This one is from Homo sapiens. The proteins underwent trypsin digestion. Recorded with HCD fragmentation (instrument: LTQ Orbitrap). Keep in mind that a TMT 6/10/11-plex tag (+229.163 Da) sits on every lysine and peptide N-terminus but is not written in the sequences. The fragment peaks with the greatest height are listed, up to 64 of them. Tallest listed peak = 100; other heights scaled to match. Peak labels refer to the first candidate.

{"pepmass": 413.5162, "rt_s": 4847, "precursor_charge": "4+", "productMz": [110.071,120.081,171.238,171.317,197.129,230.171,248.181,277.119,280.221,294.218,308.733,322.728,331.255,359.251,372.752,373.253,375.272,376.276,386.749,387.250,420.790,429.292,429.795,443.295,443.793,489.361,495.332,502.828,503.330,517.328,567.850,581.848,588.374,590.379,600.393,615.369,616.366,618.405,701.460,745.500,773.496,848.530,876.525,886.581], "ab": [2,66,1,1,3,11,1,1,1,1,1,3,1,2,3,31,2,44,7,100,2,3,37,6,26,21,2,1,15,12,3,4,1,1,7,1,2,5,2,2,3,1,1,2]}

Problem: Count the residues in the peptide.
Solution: Length: 8 residues.

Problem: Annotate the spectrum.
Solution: 120.08 = imm(F); 230.17 = whole tag; 277.12 = FE internal; 294.22 = b1++; 322.73 = b2++; 359.25 = y1-NH3; 376.28 = y1; 387.25 = b3++; 443.79 = b4++; 489.36 = y2; 517.33 = b5++; 581.85 = b6++; 600.39 = y3-H2O; 618.41 = y3; 745.50 = a3; 773.50 = b3; 886.58 = b4

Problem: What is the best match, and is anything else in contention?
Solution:
1. KGEIFELK (confidence 99%)